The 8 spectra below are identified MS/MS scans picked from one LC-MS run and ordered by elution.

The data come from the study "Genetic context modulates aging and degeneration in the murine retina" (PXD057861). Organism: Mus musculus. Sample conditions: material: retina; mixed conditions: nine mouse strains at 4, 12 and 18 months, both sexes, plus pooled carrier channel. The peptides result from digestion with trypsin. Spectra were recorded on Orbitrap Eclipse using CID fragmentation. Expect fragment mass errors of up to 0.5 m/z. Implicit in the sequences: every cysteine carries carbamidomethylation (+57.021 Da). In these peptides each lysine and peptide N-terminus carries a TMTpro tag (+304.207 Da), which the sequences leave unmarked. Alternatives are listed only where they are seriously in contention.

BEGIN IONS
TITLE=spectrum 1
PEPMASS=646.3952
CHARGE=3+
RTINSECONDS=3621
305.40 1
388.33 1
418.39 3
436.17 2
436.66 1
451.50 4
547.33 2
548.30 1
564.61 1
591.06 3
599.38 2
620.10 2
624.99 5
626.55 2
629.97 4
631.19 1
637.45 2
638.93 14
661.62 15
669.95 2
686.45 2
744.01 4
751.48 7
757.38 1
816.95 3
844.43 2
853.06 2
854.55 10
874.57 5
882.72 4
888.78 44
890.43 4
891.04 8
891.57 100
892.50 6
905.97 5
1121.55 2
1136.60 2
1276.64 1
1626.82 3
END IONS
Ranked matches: {"MYSASKPLK": "almost certain, 99%"}
Calculated mass: 1936.1637 Da
Neutral mass: 1936.164 Da
Matched peaks:
* 661.62 = y3
* 638.93 = b6 2+
* 751.48 = y8 2+
* 451.50 = y1
* 629.97 = b6-H2O 2+
* 744.01 = b8 2+
* 591.06 = y5 2+
* 418.39 = y6 3+
* 626.55 = y6 2+
* 686.45 = b3

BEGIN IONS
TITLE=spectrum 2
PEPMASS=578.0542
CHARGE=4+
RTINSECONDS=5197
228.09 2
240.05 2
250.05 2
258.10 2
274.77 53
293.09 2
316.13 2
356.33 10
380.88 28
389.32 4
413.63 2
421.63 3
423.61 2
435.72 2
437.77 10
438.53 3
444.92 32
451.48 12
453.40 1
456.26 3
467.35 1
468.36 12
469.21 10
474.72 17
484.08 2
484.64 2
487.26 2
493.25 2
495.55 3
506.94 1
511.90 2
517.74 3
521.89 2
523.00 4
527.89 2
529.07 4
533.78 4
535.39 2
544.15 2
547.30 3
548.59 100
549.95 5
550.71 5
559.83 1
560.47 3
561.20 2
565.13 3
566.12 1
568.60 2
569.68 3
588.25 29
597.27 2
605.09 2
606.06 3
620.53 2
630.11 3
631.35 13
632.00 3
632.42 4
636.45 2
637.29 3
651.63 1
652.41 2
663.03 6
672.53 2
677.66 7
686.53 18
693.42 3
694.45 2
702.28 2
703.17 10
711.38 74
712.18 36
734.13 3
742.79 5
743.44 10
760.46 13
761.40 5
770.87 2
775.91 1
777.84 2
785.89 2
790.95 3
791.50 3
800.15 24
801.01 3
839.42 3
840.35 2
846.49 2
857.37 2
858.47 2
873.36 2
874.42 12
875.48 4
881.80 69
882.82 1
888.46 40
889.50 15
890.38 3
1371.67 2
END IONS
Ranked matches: {"YYEQPDN[Deamidated]GVLNYPK": "highly likely, 90%"}
Calculated mass: 2308.1873 Da
Organism: Mus musculus
Neutral mass: 2308.188 Da
Matched peaks:
* 548.59 = y2
* 711.38 = y3 or y10 2+
* 881.80 = b12 2+
* 274.77 = y2 2+
* 888.46 = b4
* 444.92 = b4 2+
* 380.88 = b3 2+
* 800.15 = b11 2+
* 686.53 = b9 2+
* 889.50 = b4 isotope
* 631.35 = b2
* 760.46 = b3
* 451.48 = y1
* 468.36 = b1
* 356.33 = y3 2+
* 663.03 = y9 2+
* 761.40 = b3 isotope

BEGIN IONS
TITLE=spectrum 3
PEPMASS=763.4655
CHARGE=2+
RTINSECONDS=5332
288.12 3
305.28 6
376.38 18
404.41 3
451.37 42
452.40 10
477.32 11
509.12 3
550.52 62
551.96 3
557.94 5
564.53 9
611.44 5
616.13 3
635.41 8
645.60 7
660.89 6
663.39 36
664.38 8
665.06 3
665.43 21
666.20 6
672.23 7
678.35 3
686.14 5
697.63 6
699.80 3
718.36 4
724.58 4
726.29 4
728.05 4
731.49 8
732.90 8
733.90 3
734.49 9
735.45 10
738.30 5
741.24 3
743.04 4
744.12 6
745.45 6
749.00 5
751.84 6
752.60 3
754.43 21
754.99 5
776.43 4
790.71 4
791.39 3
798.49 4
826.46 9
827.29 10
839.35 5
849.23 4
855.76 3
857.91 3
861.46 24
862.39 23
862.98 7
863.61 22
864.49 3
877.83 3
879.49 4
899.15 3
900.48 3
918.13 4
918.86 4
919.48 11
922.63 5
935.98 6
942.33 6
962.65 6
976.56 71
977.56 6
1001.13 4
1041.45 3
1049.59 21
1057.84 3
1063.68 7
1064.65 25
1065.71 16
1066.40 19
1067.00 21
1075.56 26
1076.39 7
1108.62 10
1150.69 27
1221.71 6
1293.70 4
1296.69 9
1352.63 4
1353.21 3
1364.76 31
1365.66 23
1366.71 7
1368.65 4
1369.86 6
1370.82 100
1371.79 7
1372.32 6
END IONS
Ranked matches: {"ATWVVDVK": "almost certain, 98%"}
Calculated mass: 1524.9161 Da
Organism: Mus musculus
Neutral mass: 1524.916 Da
Matched peaks:
* 976.56 = b6
* 550.52 = y2
* 451.37 = y1
* 663.39 = b3
* 1150.69 = y7
* 1075.56 = b7
* 861.46 = b5
* 863.61 = y5
* 754.43 = precursor-H2O 2+
* 665.43 = y3
* 1049.59 = y6
* 376.38 = b1
* 477.32 = b2
* 452.40 = y1 isotope
* 734.49 = a4
* 635.41 = a3
* 664.38 = b3 isotope
* 1076.39 = b7 isotope
* 977.56 = b6 isotope
* 864.49 = y5 isotope

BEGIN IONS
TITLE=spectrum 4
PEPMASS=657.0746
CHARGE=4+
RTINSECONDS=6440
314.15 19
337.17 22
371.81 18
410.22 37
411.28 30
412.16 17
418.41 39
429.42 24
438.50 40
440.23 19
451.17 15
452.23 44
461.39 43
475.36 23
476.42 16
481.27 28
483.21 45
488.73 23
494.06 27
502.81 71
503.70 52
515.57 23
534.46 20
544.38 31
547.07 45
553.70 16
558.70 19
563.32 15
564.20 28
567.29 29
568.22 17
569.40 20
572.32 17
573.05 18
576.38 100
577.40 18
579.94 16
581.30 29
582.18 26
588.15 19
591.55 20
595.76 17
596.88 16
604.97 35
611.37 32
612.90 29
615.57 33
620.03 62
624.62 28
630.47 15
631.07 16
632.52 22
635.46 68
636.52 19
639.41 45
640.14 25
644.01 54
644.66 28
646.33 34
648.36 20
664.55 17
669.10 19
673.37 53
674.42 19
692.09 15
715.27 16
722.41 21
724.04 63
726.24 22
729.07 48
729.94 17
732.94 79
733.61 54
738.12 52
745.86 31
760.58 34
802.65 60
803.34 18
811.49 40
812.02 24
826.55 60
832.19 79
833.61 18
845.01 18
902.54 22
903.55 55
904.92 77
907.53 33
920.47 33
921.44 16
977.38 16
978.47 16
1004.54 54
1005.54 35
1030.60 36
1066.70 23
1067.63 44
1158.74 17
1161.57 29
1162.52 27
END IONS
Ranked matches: {"LGPTSDEFGQQPSGPTSFNNQI": "highly likely, 90%"}
Calculated mass: 2624.2679 Da
Organism: Mus musculus
Neutral mass: 2624.269 Da
Matched peaks:
* 732.94 = b11 2+
* 635.46 = y5
* 1004.54 = b7
* 673.37 = b4
* 418.41 = b1
* 1005.54 = b7 isotope
* 760.58 = b5
* 920.47 = y8
* 544.38 = a3
* 1161.57 = y11
* 475.36 = b2
* 722.41 = y6
* 674.42 = b4 isotope
* 636.52 = y5 isotope
* 572.32 = b3
* 921.44 = y8 isotope
* 977.38 = y9

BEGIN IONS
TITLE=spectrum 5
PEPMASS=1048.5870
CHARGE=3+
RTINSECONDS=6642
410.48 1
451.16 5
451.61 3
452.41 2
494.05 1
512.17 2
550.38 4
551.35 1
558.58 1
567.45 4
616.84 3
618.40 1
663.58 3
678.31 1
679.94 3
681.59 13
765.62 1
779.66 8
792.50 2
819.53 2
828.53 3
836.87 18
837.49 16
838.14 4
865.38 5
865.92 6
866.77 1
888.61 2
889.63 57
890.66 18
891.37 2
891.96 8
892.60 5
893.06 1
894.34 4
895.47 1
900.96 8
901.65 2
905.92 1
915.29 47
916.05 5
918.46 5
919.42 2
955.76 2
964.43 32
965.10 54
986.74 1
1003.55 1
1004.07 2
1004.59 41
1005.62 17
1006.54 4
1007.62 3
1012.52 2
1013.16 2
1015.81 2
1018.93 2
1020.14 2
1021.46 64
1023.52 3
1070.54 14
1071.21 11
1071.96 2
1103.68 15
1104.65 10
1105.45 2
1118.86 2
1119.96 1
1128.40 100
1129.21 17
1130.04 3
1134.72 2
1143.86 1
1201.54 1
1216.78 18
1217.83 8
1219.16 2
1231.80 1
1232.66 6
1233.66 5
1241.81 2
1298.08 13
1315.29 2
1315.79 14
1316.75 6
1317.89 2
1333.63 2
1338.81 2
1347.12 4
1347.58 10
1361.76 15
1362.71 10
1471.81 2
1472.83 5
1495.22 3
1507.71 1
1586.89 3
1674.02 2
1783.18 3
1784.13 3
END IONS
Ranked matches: {"YVDHVSQVEPVDGVVLVDPELVK": "almost certain, 99%"}
Calculated mass: 3142.7411 Da
Organism: Mus musculus
Neutral mass: 3142.739 Da
Matched peaks:
* 1128.40 = b18 2+
* 1021.46 = b16 2+
* 889.63 = y5
* 915.29 = b14 2+
* 1004.59 = y6
* 964.43 = b15 2+
* 890.66 = y5 isotope
* 1216.78 = y8
* 836.87 = b12 2+
* 1103.68 = y7
* 1361.76 = b9
* 1070.54 = b17 2+ or y17 2+
* 1315.79 = y9
* 1298.08 = b21 2+
* 681.59 = b9 2+
* 1362.71 = b9 isotope
* 1347.58 = b22 2+
* 1104.65 = y7 isotope
* 1217.83 = y8 isotope
* 779.66 = b11 2+
* 891.96 = y14 2+
* 1316.75 = y9 isotope
* 1232.66 = b8
* 1233.66 = b8 isotope
* 865.38 = b13 2+
* 918.46 = b5
* 550.38 = y2
* 663.58 = y3
* 1784.13 = y14 isotope
* 1586.89 = y12
* 1783.18 = y14
* 616.84 = b8 2+
* 1471.81 = y11
* 919.42 = b5 isotope
* 551.35 = y2 isotope

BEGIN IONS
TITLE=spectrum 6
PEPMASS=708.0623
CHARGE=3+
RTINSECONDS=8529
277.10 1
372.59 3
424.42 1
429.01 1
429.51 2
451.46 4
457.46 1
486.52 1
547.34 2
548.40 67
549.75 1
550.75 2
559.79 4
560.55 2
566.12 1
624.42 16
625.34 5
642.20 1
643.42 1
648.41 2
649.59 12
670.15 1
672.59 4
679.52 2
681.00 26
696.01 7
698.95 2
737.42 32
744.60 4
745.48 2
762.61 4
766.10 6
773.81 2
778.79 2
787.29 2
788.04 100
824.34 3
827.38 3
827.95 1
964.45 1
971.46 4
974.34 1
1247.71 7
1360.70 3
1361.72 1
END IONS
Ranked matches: {"NFEEFFEILTPK": "almost certain, 99%"}
Calculated mass: 2121.1643 Da
Organism: Mus musculus
Neutral mass: 2121.165 Da
Matched peaks:
* 788.04 = b10 2+
* 548.40 = y2
* 737.42 = b9 2+
* 681.00 = b8 2+
* 624.42 = b7 2+
* 649.59 = y3
* 1247.71 = b7
* 971.46 = b5
* 559.79 = b6 2+
* 762.61 = y4
* 451.46 = y1
* 744.60 = y4-H2O
* 824.34 = b4
* 827.38 = b11-H2O 2+
* 1360.70 = b8
* 745.48 = y4-H2O isotope
* 1361.72 = b8 isotope

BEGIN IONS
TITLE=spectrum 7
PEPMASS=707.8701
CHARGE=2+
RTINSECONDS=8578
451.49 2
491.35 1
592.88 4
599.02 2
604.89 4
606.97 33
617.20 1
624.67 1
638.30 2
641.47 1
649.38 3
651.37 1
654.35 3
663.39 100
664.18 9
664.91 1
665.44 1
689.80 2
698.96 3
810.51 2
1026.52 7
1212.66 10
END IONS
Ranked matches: {"WFATTDWIA": "highly likely, 90%"}
Calculated mass: 1413.7253 Da
Neutral mass: 1413.726 Da
Matched peaks:
* 1212.66 = b7
* 1026.52 = b6
* 698.96 = precursor-H2O 2+
* 810.51 = b4
* 491.35 = b1

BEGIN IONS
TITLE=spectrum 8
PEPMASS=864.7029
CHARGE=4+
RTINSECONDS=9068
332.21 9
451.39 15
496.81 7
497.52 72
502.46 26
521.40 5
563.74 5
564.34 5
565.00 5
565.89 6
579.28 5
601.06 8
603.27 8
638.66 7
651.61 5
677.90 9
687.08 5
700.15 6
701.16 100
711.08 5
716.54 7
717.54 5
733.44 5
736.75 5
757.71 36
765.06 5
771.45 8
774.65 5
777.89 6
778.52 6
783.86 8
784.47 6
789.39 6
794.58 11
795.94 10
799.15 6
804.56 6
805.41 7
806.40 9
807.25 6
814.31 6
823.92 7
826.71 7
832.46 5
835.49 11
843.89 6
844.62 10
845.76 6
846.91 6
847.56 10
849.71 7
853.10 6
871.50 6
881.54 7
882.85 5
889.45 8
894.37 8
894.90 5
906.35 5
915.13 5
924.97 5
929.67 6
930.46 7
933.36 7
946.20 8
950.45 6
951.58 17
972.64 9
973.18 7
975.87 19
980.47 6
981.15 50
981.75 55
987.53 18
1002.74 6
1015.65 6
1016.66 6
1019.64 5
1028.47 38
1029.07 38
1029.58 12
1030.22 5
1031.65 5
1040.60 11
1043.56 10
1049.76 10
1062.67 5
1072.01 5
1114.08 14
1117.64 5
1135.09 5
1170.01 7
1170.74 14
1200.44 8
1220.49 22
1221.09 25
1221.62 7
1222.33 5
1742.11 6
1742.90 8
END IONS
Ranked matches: {"MFMSELSGNVIDICPVGALTSKPYAF": "highly likely, 90%"}
Calculated mass: 3454.7836 Da
Organism: Mus musculus
Neutral mass: 3454.782 Da
Matched peaks:
* 701.16 = b10 2+
* 497.52 = y4
* 1028.47 = y16 2+
* 757.71 = b11 2+
* 1221.09 = b20 2+
* 951.58 = b14 2+
* 1040.60 = b16-H2O 2+
* 1049.76 = b16 2+
* 1043.56 = b6
* 930.46 = b5
* 1016.66 = y6
* 871.50 = b13 2+
* 929.67 = y5
* 1117.64 = y7
* 1135.09 = y18 2+